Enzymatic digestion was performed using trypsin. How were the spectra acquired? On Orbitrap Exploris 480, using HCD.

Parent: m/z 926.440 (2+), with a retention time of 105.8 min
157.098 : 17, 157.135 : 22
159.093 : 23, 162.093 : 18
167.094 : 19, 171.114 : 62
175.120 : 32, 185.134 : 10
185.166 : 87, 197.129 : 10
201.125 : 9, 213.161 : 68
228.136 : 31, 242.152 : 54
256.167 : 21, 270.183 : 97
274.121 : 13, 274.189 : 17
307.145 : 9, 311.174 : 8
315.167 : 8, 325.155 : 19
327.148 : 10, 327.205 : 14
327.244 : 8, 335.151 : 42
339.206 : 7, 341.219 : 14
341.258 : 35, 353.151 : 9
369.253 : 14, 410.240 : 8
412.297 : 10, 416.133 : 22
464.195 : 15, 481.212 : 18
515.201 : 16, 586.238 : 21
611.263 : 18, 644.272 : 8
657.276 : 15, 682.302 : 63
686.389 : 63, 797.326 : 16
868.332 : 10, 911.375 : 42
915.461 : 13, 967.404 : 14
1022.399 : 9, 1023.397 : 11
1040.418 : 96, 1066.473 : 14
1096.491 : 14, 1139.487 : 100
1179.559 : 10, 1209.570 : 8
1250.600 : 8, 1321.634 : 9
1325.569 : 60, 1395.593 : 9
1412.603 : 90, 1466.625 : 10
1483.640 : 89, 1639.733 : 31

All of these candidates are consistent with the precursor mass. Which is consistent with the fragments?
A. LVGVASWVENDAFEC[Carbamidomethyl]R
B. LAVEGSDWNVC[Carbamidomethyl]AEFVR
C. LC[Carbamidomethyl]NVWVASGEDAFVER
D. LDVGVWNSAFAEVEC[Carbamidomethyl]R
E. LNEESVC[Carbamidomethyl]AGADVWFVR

Answer: A
Matches (b and y ions) = 16 for A, 2 for B, 3 for C, 3 for D and 3 for E.

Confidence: confident
Peak assignments: 157.098 = int VG, 159.093 = imm(W), 171.114 = int VA, 175.120 = y1, 185.166 = a2, 213.161 = b2, 228.136 = int GVA, 256.167 = int VGV, 270.183 = b3, 274.121 = int SW, 315.167 = int GVAS, 327.205 = int VGVA, 335.151 = y2, 341.258 = a4, 369.253 = b4, 464.195 = y3, 611.263 = y4, 682.302 = y5, 797.326 = y6, 911.375 = y7, 1022.399 = y8-18, 1023.397 = y8-17, 1040.418 = y8, 1139.487 = y9, 1325.569 = y10, 1412.603 = y11, 1483.640 = y12, 1639.733 = y14